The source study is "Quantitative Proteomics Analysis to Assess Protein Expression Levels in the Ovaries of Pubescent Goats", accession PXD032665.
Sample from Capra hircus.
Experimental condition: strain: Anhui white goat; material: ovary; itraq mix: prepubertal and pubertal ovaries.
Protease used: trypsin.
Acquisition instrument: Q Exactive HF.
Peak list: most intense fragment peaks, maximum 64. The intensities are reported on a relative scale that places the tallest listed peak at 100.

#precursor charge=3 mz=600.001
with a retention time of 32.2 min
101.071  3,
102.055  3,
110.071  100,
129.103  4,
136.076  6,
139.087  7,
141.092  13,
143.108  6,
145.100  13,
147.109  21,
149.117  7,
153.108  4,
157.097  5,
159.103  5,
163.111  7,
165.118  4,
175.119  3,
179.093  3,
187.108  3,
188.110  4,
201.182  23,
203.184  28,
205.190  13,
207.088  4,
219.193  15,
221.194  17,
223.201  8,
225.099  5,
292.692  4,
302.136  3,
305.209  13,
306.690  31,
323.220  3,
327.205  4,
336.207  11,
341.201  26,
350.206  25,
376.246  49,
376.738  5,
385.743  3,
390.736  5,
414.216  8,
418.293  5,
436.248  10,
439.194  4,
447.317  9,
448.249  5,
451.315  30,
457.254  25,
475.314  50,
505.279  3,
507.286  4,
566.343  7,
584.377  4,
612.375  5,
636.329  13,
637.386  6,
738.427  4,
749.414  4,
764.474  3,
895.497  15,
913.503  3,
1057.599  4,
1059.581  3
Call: [iTRAQ8plex]-AVHSVDFTADK[iTRAQ8plex]
Est. probability: 99%
Mods: an iTRAQ 8-plex tag on the N-terminus and an iTRAQ 8-plex tag on K11; Formula: C66[13C]14H128N20[15N]2O24; Theoretical neutral mass: 1796.9882 Da; Backbone bonds with an ion: 9 of 10; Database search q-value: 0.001; Residues the ladder does not order: V5-D6
Fragment assignments:
mz,ion
451.315,y1
566.343,y2
637.386,y3
738.427,y4
376.246,b1
475.314,b2
612.375,b3
306.690,b3 2+
350.206,b4 2+
913.503,b6
457.254,b6 2+
341.201,b4-H2O 2+
390.736,b5-H2O 2+
895.497,b6-H2O
448.249,b6-H2O 2+
447.317,a2
584.377,a3
187.108,internal SV
207.088,internal HS-H2O
225.099,internal HS
439.194,internal HSVD
110.071,imm(H)
305.209,cleaved tag